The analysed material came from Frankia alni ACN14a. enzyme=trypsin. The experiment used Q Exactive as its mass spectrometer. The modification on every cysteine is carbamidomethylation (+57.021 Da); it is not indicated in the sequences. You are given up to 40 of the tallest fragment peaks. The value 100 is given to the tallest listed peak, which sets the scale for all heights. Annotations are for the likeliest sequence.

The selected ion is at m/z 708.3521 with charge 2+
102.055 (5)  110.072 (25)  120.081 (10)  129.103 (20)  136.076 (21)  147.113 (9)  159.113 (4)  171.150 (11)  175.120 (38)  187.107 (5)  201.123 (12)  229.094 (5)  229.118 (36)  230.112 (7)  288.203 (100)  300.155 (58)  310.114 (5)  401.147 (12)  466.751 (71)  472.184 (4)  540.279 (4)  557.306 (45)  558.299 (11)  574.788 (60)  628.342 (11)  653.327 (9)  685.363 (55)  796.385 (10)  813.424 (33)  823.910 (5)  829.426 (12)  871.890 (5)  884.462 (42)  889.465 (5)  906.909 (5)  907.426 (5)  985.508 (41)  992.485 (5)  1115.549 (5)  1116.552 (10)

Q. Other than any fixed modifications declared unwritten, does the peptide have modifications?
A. The answer is no.

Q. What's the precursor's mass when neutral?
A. 1414.690 Da, which is the difference m/z − 1.00728 multiplied by 2.

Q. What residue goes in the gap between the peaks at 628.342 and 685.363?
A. The step is 57.021; glycine (G) has residue mass 57.021 and matches it.

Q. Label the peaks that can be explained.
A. 175.120 y1+; 201.123 a2+; 229.118 b2+; 288.203 y2+; 300.155 b3+; 540.279 y5-NH3+; 557.306 y5+; 628.342 y6+; 685.363 y7+; 813.424 y8+; 884.462 y9+; 985.508 y10+; 1116.552 y11+

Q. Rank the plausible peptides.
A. IDAMTAQGAPGDIR
Estimated confidence: confident

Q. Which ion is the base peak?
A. Peak m/z 288.203 -> y2+: the last 2 residues (IR), charge 1+.